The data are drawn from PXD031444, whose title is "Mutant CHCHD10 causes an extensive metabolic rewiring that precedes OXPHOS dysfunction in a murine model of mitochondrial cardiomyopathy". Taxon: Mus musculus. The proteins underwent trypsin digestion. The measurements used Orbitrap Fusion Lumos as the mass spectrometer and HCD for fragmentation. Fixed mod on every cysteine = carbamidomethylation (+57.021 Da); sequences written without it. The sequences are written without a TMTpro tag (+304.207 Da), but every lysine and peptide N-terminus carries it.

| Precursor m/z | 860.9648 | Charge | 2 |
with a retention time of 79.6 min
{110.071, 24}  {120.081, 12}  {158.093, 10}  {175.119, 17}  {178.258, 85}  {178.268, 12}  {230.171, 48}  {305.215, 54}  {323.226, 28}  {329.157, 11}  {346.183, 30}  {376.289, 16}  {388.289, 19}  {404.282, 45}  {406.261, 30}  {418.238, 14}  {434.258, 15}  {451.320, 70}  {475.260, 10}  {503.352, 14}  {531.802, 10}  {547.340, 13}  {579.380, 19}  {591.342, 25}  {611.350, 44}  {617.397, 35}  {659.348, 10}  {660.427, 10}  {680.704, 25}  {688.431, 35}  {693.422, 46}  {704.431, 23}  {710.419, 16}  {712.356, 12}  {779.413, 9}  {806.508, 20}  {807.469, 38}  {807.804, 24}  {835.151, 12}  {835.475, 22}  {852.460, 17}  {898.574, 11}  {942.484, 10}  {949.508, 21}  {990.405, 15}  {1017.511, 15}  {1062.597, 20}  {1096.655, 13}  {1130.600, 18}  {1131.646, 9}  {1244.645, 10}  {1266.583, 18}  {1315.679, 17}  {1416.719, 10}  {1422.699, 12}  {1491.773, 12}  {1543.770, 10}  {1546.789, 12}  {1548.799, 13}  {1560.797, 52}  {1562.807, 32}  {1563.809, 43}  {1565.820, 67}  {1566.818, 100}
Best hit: TANLMNLLAENGR (prob. 90%)
PTMs: only the fixed ones
Calculated monoisotopic mass: 1719.9262 Da
Precursor error: -6.5 ppm
Share of listed intensity explained: 25%
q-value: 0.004
Protein: ATP synthase peripheral stalk subunit OSCP, mitochondrial (Atp5po, Q9DB20)
Taxon: Mus musculus
Cleavage: one end was not made by the enzyme
Annotation:
mz,ion
305.215,tag ion
807.469,a5
346.183,y3
406.261,b1
591.342,b3
704.431,b4
835.475,b5
949.508,b6
1062.597,b7
1130.600,y10
1315.679,y12
852.460,prec-NH3^2
175.119,y1
1017.511,y9
329.157,y3-NH3
1244.645,y11
158.093,y1-NH3
659.348,y6